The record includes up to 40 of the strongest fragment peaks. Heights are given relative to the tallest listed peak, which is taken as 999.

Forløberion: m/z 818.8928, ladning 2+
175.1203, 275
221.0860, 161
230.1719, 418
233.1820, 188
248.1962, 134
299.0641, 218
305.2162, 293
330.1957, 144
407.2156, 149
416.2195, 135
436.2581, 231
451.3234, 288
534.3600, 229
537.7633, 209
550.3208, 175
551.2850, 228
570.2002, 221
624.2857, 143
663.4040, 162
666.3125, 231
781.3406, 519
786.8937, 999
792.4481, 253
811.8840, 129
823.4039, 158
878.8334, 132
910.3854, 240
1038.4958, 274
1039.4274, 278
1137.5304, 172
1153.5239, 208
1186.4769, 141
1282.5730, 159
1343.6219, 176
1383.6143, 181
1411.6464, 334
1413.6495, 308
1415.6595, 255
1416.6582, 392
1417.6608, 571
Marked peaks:
| m/z | ion |
|---|---|
| 305.2162 | cleaved tag |
| 436.2581 | b1 |
| 451.3234 | y1 |
| 534.3600 | y2-CH4SO |
| 551.2850 | b2 |
| 663.4040 | y3-CH4SO |
| 666.3125 | b3 |
| 781.3406 | b4 |
| 786.8937 | p-CH4SO++ |
| 792.4481 | y4-CH4SO |
| 910.3854 | b5 |
| 1039.4274 | b6 |
| 1137.5304 | y7-CH4SO |
Call: [+304.2071]-MDDDEEM[+15.9949]K[+304.2071] [confident, 99%]
PTMs: a TMTpro tag on the N-terminus, oxidation on M7 and a TMTpro tag on K8 | Elemental formula: C54[13C]14H111N11[15N]4O26S2 | Monoisotopic mass: 1635.7617 Da | Mass error: +5.7 ppm | Intensity explained: 41% | Bonds covered: 7 of 7 | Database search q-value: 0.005 | Residues the ladder does not order: none

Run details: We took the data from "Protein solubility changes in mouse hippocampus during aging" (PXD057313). The origin of the sample is Mus musculus. The sample: run type: fraction series; material: hippocampus; fraction: 11. Digested with trypsin. The spectra come from Orbitrap Exploris 480, and fragmentation was by HCD.